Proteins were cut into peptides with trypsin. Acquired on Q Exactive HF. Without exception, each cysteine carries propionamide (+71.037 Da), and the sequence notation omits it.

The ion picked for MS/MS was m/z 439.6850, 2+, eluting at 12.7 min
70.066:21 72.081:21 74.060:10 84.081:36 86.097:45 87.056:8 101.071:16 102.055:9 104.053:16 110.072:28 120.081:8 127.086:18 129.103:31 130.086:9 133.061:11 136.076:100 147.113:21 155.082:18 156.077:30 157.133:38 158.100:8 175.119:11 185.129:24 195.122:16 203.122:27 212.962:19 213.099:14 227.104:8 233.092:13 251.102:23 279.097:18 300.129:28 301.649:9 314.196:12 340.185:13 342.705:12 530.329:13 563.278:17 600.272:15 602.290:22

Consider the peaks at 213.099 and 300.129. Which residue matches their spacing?
The spacing of 87.030 matches serine (S), whose residue mass is 87.032.

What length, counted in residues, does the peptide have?
It contains 8 residues.

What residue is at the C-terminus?
It is histidine (H).

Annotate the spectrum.
y1 +H 156.077, y2 +G 213.099, y3 +S 300.129, y6 +SNV 600.272, b2 +YD 279.097, a2 251.102, Imm-V 72.081, Imm-N 87.056, Imm-H 110.072, Imm-Y 136.076

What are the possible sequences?
YDSNVSGH
Certainty: highly likely, 95%

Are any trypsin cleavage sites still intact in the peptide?
There are none.